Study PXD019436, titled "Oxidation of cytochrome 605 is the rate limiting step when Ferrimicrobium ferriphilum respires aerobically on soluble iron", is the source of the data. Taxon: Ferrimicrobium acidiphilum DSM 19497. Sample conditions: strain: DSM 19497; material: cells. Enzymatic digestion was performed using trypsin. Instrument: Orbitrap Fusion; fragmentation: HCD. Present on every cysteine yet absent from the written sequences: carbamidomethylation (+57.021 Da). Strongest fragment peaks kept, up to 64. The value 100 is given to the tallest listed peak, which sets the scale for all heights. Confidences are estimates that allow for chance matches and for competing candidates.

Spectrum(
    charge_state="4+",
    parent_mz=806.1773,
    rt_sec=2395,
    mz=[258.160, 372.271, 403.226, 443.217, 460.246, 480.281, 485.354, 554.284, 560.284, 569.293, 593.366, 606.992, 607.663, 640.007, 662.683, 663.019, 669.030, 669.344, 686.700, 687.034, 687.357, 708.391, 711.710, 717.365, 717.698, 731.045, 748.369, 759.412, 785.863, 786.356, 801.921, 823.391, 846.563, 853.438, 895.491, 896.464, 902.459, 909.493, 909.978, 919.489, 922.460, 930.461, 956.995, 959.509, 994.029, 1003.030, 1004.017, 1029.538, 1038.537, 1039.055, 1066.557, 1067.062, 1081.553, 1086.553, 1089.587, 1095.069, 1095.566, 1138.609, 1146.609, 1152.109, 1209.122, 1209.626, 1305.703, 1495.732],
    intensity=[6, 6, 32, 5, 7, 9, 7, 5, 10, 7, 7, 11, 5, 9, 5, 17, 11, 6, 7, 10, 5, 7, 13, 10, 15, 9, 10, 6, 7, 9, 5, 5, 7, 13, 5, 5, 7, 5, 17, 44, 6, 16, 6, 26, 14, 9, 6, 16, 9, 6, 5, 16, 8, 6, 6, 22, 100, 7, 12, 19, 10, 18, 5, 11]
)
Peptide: WVDWHVVHQ(deam)LGHPILVSAGGINPDIYAVK
Assignment confidence: 90%
Error: -0.6 ppm
Intensity explained: 67%
Cleavages seen: 15 of 28
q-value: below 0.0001
From protein: Putative lipoprotein YerB (yerB, A0A0D8FX20)
Residues: 150-178
Organism: Ferrimicrobium acidiphilum
Neutral mass: 3220.680 Da
Assigned peaks: a2 at 258.16, y7++ at 403.23, y8++ at 460.25, y4 at 480.28, b14+++ at 569.29, y5 at 593.37, b15+++ at 606.99, b16+++ at 640.01, b17+++ at 669.03, y6 at 708.39, b19+++ at 711.71, b12++ at 748.37, parent-NH3++++ at 801.92, b6 at 823.39, b14++ at 853.44, y8-NH3 at 902.46, b15++ at 909.98, y8 at 919.49, b7 at 922.46, b16++ at 959.51, b17-H2O++ at 994.03, b17++ at 1003.03, b18-H2O++ at 1029.54, b18++ at 1038.54, b19++ at 1067.06, b20-H2O++ at 1086.55, y10 at 1089.59, b20++ at 1095.57, y11 at 1146.61, b21++ at 1152.11, b22++ at 1209.12, b22++ M+1 at 1209.63, b12 at 1495.73